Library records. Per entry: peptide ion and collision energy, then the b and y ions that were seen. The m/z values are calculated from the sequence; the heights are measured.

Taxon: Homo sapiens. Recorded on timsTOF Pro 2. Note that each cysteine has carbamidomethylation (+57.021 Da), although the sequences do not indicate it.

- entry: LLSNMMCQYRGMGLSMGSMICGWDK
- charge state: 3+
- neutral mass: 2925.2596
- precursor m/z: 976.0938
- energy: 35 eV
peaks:
505.241 817 <y4> | 559.291 484 <b5> | 649.296 943 <b10(2+)> | 665.271 500 <y5> | 690.331 452 <b6> |
778.355 516 <y6> | 909.396 999 <y7> | 978.421 341 <b8> | 996.428 301 <y8> | 1053.449 706 <y9> |
1074.963 738 <b19(2+)> | 1184.495 317 <y20(2+)> | 1271.522 79 <y11> | 1297.585 619 <b10> | 1384.606 380 <y12>

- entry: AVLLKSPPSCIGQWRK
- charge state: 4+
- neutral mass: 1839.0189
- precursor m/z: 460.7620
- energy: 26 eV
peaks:
284.197 451 <b3> | 303.214 283 <y2> | 337.690 377 <y5(2+)> | 394.232 358 <y6(2+)> | 489.293 193 <y3> |
566.290 448 <y9(2+)> | 612.408 165 <b6> | 614.816 999 <y10(2+)> | 617.352 184 <y4> | 658.332 252 <y11(2+)> |
674.373 349 <y5> | 676.374 165 <b13(2+)> | 722.380 336 <y12(2+)> | 778.922 28 <y13(2+)> | 787.457 283 <y6> |
947.488 290 <y7> | 1034.520 311 <y8> | 1131.573 205 <y9> | 1315.658 258 <y11>

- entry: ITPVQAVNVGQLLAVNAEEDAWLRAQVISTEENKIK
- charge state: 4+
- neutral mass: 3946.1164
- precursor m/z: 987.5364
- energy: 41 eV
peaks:
215.139 777 <b2> | 312.192 457 <b3> | 411.260 628 <b4> | 531.295 645 <y9(2+)> | 539.319 474 <b5> |
610.356 519 <b6> | 709.424 577 <b7> | 760.420 360 <y6> | 823.467 348 <b8> | 908.010 434 <y15(2+)> |
922.536 411 <b9> | 1001.042 434 <y17(2+)> | 1061.584 114 <y9> | 1065.563 388 <y18(2+)> | 1107.616 325 <b11> |
1160.652 274 <y10> | 1165.603 999 <y20(2+)> | 1220.700 639 <b12> | 1222.624 565 <y21(2+)> | 1272.159 331 <y22(2+)> |
1307.677 554 <y23(2+)>

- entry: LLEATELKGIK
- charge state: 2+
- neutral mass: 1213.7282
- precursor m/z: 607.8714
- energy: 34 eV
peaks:
227.175 456 <b2> | 317.218 400 <y3> | 356.218 451 <b3> | 445.313 144 <y4> | 558.397 272 <y5> |
687.440 248 <y6> | 788.488 619 <y7> | 859.525 999 <y8> | 955.546 112 <b9> | 988.567 491 <y9> |
1068.630 124 <b10> | 1101.651 148 <y10>

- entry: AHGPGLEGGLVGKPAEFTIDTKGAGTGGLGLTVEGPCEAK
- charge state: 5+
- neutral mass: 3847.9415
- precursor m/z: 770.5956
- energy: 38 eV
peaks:
254.115 260 <y4(2+)> | 266.125 427 <b3> | 267.145 213 <b6(2+)> | 331.152 563 <y6(2+)> | 395.674 359 <y7(2+)> |
420.199 316 <b5> | 445.208 90 <y8(2+)> | 445.230 555 <b10(2+)> | 495.732 521 <y9(2+)> | 507.223 239 <y4> |
533.283 273 <b6> | 552.274 354 <y10(2+)> | 604.276 410 <y5> | 637.326 252 <y12(2+)> | 661.297 909 <y6> |
662.326 269 <b7> | 671.367 598 <b15(2+)> | 719.347 341 <b8> | 735.889 504 <b16(2+)> | 773.383 367 <y16(2+)> |
776.369 260 <b9> | 790.340 999 <y7> | 809.423 354 <b17(2+)> | 859.947 431 <b18(2+)> | 889.408 892 <y8> |
889.453 243 <b10> | 916.489 517 <b19(2+)> | 974.002 363 <b20(2+)> | 988.521 371 <b11> | 990.456 218 <y9> |
1024.526 406 <b21(2+)> | 1045.542 128 <b12> | 1160.562 273 <y11> | 1181.114 320 <b25(2+)> | 1231.637 269 <b26(2+)> |
1260.148 341 <b27(2+)> | 1270.690 457 <b14> | 1345.201 188 <b29(2+)> | 1530.312 38 <b33(2+)>

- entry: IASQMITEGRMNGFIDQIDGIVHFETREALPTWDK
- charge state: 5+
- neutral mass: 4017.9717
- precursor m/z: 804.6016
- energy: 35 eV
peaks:
272.160 640 <b3> | 400.219 549 <b4> | 531.260 556 <b5> | 608.820 795 <y10(2+)> | 644.344 682 <b6> |
646.320 570 <y5> | 745.391 514 <b7> | 768.869 774 <b14(2+)> | 815.405 837 <y13(2+)> | 830.441 676 <y7> |
864.939 570 <y14(2+)> | 882.924 746 <b16(2+)> | 946.953 774 <b17(2+)> | 959.483 760 <y8> | 1007.505 753 <y17(2+)> |
1061.009 654 <b19(2+)> | 1064.047 999 <y18(2+)> | 1185.590 999 <y20(2+)> | 1195.596 528 <b22(2+)>

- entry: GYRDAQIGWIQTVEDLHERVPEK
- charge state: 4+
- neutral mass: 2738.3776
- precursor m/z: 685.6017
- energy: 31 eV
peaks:
402.704 253 <b7(2+)> | 431.214 181 <b8(2+)> | 472.277 88 <y4> | 492.220 192 <b4> | 504.285 57 <y8(2+)> |
524.254 181 <b9(2+)> | 563.257 126 <b5> | 580.796 186 <b10(2+)> | 626.320 200 <y10(2+)> | 628.378 135 <y5> |
675.854 312 <y11(2+)> | 691.316 264 <b6> | 726.378 360 <y12(2+)> | 790.407 999 <y13(2+)> | 804.400 236 <b7> |
846.949 217 <y14(2+)> | 861.421 293 <b8> | 894.479 84 <y7> | 939.989 192 <y15(2+)> | 968.500 230 <y16(2+)> |
1025.042 177 <y17(2+)> | 1047.501 217 <b9> | 1122.590 95 <y9> | 1160.585 63 <b10> | 1350.701 40 <y11>

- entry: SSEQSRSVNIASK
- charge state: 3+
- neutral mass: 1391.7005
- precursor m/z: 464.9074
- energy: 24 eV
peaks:
304.114 204 <b3> | 305.182 363 <y3> | 418.266 405 <y4> | 481.275 424 <y9(2+)> | 532.309 151 <y5> |
545.304 636 <y10(2+)> | 609.826 999 <y11(2+)> | 631.377 34 <y6> | 653.341 624 <y12(2+)> | 675.306 397 <b6> |
718.409 197 <y7> | 762.338 129 <b7> | 861.406 284 <b8> | 874.510 189 <y8> | 961.543 193 <y9>

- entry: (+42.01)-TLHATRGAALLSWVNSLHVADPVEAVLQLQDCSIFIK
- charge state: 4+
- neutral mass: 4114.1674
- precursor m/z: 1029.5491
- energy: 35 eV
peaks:
407.265 744 <y3> | 520.349 327 <y4> | 562.294 614 <y9(2+)> | 607.381 372 <y5> | 626.324 881 <y10(2+)> |
682.866 725 <y11(2+)> | 767.412 248 <y6> | 882.439 999 <y7> | 1010.498 783 <y8> | 1071.084 842 <b20(2+)> |
1123.582 170 <y9> | 1128.598 418 <b21(2+)> | 1241.654 150 <y22(2+)> | 1251.640 392 <y10> | 1291.180 797 <b24(2+)> |
1326.698 483 <b25(2+)> | 1348.210 340 <y24(2+)> | 1364.724 124 <y11> | 1376.232 509 <b26(2+)> | 1496.804 398 <b28(2+)>